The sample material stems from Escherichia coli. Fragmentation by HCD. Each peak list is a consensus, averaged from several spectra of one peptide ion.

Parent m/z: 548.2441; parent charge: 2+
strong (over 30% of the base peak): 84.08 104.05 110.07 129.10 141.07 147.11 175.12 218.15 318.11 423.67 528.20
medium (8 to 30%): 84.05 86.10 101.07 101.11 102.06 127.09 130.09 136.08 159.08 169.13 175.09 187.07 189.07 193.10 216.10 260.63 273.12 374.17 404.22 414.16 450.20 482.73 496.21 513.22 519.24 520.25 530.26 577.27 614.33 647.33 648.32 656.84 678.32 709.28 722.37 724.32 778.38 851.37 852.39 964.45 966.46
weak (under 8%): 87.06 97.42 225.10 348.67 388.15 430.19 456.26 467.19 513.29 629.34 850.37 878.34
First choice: MGEMKN(+0.98)GEAK
How sure: confident
Molecular formula: C43H74N12O17S2
Intensity explained: 46%
Peak annotations:
84.05	immonium E-H2O
84.08	immonium K-NH3
101.11	immonium K
102.06	immonium E
104.05	immonium M
129.10	y1-H2O+
130.09	y1-NH3+
147.11	y1+
189.07	b2+
218.15	y2+
318.11	b3+
404.22	y4+
430.19	int KN(+0.98)GE
482.73	y9++
519.24	y5+
520.25	y5+ iso1
647.33	y6+
778.38	y7+
878.34	b8+
964.45	y9+